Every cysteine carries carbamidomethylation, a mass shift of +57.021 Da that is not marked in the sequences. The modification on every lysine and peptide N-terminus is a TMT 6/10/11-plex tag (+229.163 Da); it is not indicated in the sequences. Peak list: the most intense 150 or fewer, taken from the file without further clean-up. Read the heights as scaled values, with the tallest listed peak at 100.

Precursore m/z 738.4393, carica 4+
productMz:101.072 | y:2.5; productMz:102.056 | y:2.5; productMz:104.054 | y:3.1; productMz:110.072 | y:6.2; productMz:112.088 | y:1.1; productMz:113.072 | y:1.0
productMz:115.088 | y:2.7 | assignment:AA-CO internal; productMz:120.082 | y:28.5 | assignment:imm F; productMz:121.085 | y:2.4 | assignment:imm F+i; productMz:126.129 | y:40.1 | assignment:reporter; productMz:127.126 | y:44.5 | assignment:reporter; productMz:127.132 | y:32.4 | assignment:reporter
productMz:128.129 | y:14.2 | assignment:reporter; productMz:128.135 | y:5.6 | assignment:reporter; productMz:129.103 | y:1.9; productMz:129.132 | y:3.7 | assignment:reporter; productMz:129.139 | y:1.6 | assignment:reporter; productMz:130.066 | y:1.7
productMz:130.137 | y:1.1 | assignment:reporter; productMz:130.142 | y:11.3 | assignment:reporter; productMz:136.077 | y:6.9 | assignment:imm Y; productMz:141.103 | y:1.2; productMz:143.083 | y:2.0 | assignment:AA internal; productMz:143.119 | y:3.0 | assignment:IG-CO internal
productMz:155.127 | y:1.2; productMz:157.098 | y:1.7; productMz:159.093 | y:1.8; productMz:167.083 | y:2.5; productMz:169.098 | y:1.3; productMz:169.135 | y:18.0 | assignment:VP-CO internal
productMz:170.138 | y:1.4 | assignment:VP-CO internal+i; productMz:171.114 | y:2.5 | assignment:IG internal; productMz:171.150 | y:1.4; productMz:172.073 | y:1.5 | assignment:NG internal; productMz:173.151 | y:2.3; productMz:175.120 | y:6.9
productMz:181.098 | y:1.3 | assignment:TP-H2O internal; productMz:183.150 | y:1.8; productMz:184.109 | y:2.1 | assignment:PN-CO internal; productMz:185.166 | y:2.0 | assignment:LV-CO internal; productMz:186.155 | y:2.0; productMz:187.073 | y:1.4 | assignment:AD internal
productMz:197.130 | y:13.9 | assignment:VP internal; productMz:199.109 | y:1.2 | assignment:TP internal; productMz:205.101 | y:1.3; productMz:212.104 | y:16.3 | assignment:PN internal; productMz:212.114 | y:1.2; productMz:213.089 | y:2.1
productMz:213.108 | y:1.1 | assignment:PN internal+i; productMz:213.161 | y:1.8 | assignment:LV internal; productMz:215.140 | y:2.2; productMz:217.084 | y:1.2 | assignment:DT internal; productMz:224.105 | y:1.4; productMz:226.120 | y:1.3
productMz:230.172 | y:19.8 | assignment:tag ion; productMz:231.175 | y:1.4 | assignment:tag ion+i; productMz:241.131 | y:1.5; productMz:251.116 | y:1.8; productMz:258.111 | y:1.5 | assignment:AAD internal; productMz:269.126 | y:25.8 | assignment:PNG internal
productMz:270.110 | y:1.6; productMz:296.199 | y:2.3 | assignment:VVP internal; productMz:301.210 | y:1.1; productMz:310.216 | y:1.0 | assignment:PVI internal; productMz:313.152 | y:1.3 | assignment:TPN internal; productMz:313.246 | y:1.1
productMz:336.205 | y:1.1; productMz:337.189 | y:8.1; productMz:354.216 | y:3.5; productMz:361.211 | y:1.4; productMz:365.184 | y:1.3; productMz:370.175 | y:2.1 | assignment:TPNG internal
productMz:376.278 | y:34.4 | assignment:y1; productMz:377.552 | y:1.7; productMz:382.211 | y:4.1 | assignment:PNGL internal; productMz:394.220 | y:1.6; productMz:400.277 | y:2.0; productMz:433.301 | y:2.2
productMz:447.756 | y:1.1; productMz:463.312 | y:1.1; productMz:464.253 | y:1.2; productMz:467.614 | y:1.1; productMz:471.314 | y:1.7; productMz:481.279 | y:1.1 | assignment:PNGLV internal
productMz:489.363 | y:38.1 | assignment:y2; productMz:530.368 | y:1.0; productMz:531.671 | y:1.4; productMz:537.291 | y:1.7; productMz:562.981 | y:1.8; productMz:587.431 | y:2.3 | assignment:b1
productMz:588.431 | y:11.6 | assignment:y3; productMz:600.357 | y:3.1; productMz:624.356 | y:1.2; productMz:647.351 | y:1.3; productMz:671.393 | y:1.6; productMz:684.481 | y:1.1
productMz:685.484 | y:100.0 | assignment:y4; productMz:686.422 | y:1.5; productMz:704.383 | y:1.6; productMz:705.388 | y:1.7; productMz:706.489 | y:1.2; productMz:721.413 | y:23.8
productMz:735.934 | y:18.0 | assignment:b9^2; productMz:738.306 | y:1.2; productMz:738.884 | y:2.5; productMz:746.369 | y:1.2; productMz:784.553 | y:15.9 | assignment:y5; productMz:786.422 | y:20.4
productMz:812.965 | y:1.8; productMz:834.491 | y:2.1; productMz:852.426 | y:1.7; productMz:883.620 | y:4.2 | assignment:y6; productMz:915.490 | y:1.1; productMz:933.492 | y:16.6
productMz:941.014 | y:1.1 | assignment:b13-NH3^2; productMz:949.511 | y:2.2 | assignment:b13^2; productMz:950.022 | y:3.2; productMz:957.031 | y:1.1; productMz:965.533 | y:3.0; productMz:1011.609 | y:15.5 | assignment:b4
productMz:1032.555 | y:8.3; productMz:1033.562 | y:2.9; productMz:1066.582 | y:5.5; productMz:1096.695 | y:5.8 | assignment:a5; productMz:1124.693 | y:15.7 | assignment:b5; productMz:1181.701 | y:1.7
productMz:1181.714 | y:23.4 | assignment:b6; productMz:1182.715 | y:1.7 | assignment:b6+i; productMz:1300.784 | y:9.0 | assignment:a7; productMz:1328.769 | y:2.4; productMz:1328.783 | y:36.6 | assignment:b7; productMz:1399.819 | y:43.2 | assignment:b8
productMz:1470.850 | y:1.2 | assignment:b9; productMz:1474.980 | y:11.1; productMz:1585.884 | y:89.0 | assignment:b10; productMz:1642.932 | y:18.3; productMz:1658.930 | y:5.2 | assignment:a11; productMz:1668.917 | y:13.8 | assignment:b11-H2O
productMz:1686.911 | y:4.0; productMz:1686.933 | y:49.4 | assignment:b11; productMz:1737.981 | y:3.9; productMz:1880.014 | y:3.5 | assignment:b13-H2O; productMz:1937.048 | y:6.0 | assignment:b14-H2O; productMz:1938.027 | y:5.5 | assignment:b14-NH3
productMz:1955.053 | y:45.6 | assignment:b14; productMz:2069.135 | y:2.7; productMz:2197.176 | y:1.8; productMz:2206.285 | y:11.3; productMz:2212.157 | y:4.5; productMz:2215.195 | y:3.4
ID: KYFNIGFAADTPNGLVVPVIK, probability 99%
Modified residues: only the fixed ones | Molecular formula: C132[13C]12H227N28[15N]3O34 | Monoisotopic mass: 2949.7300 Da | Precursor mass error: -0.7 ppm | Backbone bonds with an ion: 17 of 20 | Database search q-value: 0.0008 | Neutral mass: 2949.728 Da

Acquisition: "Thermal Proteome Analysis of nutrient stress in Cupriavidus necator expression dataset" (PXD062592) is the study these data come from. Organism of origin: Cupriavidus necator H16. Recorded for this sample: strain: H16; material: cells. The proteins underwent trypsin digestion. Recorded on Q Exactive. These are deconvoluted peaks, so an ion of higher charge, the precursor included, can appear at its 1+ m/z.